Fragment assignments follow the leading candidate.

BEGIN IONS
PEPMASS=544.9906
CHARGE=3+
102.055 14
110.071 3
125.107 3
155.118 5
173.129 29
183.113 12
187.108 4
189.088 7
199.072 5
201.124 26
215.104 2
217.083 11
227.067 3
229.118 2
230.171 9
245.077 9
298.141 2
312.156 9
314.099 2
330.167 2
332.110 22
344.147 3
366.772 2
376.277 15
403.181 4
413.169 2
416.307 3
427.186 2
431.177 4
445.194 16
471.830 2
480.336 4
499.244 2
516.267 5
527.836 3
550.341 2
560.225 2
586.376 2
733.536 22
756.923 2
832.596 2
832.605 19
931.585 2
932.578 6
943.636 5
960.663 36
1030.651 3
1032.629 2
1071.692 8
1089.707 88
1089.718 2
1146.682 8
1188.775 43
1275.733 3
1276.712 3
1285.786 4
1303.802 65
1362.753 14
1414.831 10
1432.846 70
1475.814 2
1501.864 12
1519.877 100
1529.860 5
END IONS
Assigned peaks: 376.28 (y1) | 733.54 (y2) | 832.61 (y3) | 960.66 (y4) | 1089.71 (y5) | 1188.78 (y6) | 1303.80 (y7) | 1432.85 (y8) | 1519.88 (y9) | 201.12 (b2) | 330.17 (b3) | 445.19 (b4) | 943.64 (y4-NH3) | 1071.69 (y5-H2O) | 586.38 (y6-NH3++) | 1285.79 (y7-H2O) | 1414.83 (y8-H2O) | 1501.86 (y9-H2O) | 183.11 (b2-H2O) | 312.16 (b3-H2O) | 427.19 (b4-H2O) | 173.13 (a2) | 187.11 (DV-CO internal) | 189.09 (SE-CO internal) | 199.07 (SE-H2O internal) | 215.10 (DV internal) | 217.08 (SE internal) | 227.07 (ED-H2O internal) | 229.12 (VE internal) | 245.08 (ED internal) | 314.10 (SED-H2O internal) | 332.11 (SED internal) | 344.15 (EDV internal) | 431.18 (SEDV internal) | 102.06 (imm(E)) | 230.17 (tag ion)
Peptide: LSEDVEQVK[TMT6plex]K[TMT6plex], probability 99%
Formula: C66[13C]8H127N15[15N]2O23
Theoretical neutral mass: 1631.9500 Da
Mass error: -0.0 ppm
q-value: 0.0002
Source protein: Syntaxin-1B (Stx1b, P61264)
Organism: Mus musculus
Stretches of unproven order: none

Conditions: Taxon: Mus musculus. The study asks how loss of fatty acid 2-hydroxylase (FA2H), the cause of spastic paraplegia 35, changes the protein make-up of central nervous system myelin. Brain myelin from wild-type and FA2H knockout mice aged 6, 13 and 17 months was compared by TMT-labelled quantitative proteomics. Recorded for this sample: material: brain myelin; mixed conditions: wild type and FA2H knockout at 6, 13 and 17 months. The peptides come from proteins digested with trypsin. The peptides were measured on LTQ Orbitrap Velos. Processing: isotope clusters collapsed and converted to charge 1; other peaks left as measured.